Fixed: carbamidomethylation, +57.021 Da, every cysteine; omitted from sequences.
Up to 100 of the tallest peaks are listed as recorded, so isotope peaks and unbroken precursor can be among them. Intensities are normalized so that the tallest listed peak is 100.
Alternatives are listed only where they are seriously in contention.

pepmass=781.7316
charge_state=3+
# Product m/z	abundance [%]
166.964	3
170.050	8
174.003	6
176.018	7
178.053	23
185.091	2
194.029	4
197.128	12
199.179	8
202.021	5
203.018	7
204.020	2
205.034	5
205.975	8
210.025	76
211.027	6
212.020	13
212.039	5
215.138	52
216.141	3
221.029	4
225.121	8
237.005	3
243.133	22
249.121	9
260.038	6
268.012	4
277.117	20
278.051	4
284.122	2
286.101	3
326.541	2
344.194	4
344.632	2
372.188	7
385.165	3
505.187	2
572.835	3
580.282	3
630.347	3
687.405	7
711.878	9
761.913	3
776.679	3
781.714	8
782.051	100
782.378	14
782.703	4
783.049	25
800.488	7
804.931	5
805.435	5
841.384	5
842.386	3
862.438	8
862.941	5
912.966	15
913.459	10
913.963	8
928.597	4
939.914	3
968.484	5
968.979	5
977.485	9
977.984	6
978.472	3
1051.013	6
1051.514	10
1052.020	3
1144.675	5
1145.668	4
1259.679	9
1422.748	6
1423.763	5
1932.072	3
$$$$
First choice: ELFETDSVYDSEKLAERIAK (confidence 99%)
Chemical formula: C103H163N25O37; Monoisotopic mass: 2342.1642 Da; Explained intensity: 33%; Backbone bonds with an ion: 11 of 19; Observed mass: 2342.173 Da; Order not fixed by the main ion series: E1-L2, S7-V8, S11-E12, A15-K20
Matched peaks: 687.405 (y6); 800.488 (y7); 928.597 (y8); 1144.675 (y10); 572.835 (y10 2+); 1259.679 (y11); 630.347 (y11 2+); 1422.748 (y12); 711.878 (y12 2+); 804.931 (y14 2+); 862.438 (y15 2+); 912.966 (y16 2+); 977.485 (y17 2+); 1051.013 (y18 2+); 243.133 (b2); 968.484 (y17-H2O 2+); 225.121 (b2-H2O); 372.188 (b3-H2O); 215.138 (a2); 216.141 (a2 iso1); 805.435 (y14 2+ iso1); 862.941 (y15 2+ iso1); 968.979 (y17-H2O 2+ iso1); 977.984 (y17 2+ iso1); 1051.514 (y18 2+ iso1); 1052.020 (y18 2+ iso2); 1423.763 (y12 iso1)

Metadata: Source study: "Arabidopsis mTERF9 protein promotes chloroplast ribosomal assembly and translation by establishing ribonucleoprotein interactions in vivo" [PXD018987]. The sample material stems from Arabidopsis thaliana. The digest was prepared with trypsin. For these measurements the instrument was Q Exactive.